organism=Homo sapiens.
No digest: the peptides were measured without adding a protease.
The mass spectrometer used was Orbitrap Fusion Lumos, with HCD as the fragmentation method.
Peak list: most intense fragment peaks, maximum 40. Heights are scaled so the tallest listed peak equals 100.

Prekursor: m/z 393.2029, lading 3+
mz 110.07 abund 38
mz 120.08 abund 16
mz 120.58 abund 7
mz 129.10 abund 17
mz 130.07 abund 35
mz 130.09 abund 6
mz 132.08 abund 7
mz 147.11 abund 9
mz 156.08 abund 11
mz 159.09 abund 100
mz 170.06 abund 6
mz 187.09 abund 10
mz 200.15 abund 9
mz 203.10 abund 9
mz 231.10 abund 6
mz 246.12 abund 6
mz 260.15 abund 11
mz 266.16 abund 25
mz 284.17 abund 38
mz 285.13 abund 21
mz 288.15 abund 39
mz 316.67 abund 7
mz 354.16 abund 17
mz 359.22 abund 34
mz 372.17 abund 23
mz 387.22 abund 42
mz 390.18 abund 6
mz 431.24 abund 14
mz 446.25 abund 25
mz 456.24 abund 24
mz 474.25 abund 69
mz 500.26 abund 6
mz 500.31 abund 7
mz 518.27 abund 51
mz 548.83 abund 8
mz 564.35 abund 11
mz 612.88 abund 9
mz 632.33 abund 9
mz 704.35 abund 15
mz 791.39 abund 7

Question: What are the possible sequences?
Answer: RMVSWSFHK
Reliability: secure, 99%

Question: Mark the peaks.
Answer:
110.07 Imm-H
120.08 Imm-F
129.10 y1-H2O
130.09 y1-NH3
147.11 y1
159.09 Imm-W
260.15 a2
266.16 y2-H2O
284.17 y2
285.13 internal FH
288.15 b2
354.16 internal SFH-H2O
359.22 a3
372.17 internal SFH
387.22 b3
431.24 y3
446.25 a4
456.24 b4-H2O
474.25 b4
500.26 y4-H2O
518.27 y4
704.35 y5
791.39 y6

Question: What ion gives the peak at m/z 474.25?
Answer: m/z 474.25 is identified as b4, representing the first 4 residues (RMVS), charge 1+.

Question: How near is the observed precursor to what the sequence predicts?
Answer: The deviation from the calculated m/z of 393.2027 is +0.5 ppm.

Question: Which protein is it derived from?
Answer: Fibrinogen beta chain (FGB, P02675), residues 3 to 11.